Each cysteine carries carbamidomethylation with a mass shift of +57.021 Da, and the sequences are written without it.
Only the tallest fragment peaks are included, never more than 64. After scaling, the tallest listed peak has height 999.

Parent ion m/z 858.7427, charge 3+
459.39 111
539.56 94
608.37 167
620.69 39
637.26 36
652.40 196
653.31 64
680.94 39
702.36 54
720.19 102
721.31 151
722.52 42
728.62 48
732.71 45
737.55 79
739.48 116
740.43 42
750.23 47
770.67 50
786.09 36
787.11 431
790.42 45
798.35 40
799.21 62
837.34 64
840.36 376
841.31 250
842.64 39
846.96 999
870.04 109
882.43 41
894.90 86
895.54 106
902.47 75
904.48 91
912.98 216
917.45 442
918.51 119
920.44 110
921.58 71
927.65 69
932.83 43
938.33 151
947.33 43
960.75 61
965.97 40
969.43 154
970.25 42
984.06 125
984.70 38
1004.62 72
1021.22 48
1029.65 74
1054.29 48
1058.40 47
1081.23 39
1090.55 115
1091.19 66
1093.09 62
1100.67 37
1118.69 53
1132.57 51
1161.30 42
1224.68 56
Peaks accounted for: 459.39 (y8^2), 608.37 (y5), 637.26 (b6), 652.40 (b7-H3PO4), 653.31 (b7-H3PO4 iso1), 721.31 (y6), 739.48 (b8-H3PO4), 740.43 (b8-H3PO4 iso1), 750.23 (b7), 837.34 (b8), 840.36 (b9-H3PO4), 841.31 (b9-H3PO4 iso1), 912.98 (y18^2), 917.45 (y8), 918.51 (y8 iso1), 920.44 (b9-H2O), 921.58 (b9-H2O iso1), 938.33 (b9), 969.43 (y19^2), 984.06 (b20^2), 1004.62 (y9), 1090.55 (b22^2)
Match: IGS(+79.97)LGELSTPGSGGYNSPVINVTM(+15.99)K
Match probability: 90%
Formula: C107H177N28O41PS | Monoisotopic mass: 2573.2084 Da | Share of listed intensity explained: 46% | Cleavages seen: 9 of 24 | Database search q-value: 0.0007 | Order not fixed by the main ion series: I1-E6, P10-N16, P18-V19, N21-V22, T23-K25

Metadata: Recorded for this sample: organism: Chlamydomonas reinhardtii; material: cells; genotype: wild type; medium: photoautotrophic, nitrogen-deficient, air with 5% CO2. Cleaved with trypsin. Source instrument: LTQ Orbitrap. The fragment scans are low resolution (about ±0.5 m/z).